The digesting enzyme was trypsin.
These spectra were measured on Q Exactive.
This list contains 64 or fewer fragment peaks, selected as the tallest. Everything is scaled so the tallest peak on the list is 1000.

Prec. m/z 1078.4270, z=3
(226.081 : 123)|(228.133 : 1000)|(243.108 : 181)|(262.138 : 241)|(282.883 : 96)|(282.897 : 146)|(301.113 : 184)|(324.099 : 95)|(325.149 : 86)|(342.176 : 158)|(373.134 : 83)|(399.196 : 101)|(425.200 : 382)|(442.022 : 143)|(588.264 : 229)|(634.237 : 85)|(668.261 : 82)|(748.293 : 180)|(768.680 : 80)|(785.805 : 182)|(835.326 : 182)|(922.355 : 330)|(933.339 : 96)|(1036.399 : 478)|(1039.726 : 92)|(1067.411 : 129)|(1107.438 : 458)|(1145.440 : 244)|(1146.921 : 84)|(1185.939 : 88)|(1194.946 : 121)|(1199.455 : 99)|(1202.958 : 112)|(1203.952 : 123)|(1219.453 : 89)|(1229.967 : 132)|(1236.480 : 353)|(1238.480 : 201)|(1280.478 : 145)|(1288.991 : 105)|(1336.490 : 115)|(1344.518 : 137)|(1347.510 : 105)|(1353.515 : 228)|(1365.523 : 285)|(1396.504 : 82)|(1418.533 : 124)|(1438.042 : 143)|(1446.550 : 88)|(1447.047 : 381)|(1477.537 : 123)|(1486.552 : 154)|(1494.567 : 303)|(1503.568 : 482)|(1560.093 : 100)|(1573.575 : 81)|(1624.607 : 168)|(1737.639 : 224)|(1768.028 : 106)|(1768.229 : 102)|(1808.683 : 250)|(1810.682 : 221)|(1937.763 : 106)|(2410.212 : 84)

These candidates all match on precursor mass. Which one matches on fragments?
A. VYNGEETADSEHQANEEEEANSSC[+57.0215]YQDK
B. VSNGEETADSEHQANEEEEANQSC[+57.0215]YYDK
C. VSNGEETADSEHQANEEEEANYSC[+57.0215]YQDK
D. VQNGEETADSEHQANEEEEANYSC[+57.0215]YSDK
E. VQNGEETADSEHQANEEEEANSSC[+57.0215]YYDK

E, namely VQNGEETADSEHQANEEEEANSSC[+57.0215]YYDK. For the b and y ions, the match counts are 2 for A, 6 for B, 2 for C, 20 for D and 24 for E.

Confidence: confident
Peak assignments:
262.138: y2
425.200: y3
588.264: y4
748.293: y5
835.326: y6
922.355: y7
1036.399: y8
1107.438: y9
1236.480: y10
1365.523: y11
1494.567: y12
1737.639: y14
1808.683: y15
1145.440: y19++
1202.958: y20++
1238.480: y21++
1288.991: y22++
1353.515: y23++
1446.550: y25++
1503.568: y26++
228.133: b2
342.176: b3
399.196: b4
1486.552: b26++
1219.453: y10-NH3
1347.510: y11-H2O
1477.537: y12-NH3
1229.967: y21-NH3++
1344.518: y23-H2O++
1438.042: y25-NH3++
325.149: b3-NH3
1396.504: b25-NH3++
243.108: int. QN
301.113: int. NGE
324.099: int. C[+57.0215]Y
373.134: int. NEE